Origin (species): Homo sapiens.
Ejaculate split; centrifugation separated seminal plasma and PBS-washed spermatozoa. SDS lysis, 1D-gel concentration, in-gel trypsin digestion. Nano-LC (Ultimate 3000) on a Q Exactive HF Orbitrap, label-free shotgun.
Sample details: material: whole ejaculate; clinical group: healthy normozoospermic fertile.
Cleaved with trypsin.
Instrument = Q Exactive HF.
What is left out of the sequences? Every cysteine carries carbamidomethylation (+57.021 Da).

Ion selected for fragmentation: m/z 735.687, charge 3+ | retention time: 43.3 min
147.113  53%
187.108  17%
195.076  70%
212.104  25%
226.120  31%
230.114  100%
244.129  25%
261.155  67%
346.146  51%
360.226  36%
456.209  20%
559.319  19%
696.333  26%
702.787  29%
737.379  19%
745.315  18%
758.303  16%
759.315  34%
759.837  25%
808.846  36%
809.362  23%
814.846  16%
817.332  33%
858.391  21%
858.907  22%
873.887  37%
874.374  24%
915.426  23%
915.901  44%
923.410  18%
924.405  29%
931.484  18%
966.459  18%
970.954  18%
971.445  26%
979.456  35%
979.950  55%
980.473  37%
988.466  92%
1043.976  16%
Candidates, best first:
* TQGGSQSSYVLQTEELVVNK, carrying a potassium ion in place of a proton (+37.956 Da) at an undetermined site, 0.40
* none of these, 0.60
Explained peaks: 147.113: y1 +K, 261.155: y2 +N, 360.226: y3 +V, 988.466: y18^2, 230.114: b2 +TQ, 244.129: y2-17, 979.456: y18-18^2, 979.950: y18-17^2, 1043.976: y19-17^2, 212.104: b2-18